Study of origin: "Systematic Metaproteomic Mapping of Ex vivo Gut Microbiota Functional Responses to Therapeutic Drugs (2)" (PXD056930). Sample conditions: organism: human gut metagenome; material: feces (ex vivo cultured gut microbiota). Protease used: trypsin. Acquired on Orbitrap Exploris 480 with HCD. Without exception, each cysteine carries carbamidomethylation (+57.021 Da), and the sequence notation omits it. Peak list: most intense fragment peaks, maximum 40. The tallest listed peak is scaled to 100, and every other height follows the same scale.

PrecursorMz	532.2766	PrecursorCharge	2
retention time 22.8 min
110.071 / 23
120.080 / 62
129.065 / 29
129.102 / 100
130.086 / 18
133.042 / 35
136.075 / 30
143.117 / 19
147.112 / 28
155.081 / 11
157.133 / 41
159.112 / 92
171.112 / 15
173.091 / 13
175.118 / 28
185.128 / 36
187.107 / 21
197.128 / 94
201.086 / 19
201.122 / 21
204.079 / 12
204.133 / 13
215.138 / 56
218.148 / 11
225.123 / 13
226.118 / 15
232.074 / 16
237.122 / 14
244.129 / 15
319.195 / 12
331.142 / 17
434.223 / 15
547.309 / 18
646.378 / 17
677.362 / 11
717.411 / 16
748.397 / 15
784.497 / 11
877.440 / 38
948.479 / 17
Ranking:
* SVCAVIDATK (prob. 99%)
Modifications: only the fixed ones; Precursor error: +0.7 ppm; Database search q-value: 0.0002; Measured neutral mass: 1062.539 Da; Residues whose order the peaks leave open: S1-V2, A8-T9
Annotated peaks:
y1-H2O: 129.102
y1-NH3: 130.086
C(cam) immonium: 133.042
y1: 147.112
a2: 159.112
b2: 187.107
y3: 319.195
VCA internal: 331.142
y4: 434.223
y5: 547.309
y6: 646.378
y7: 717.411
y8: 877.440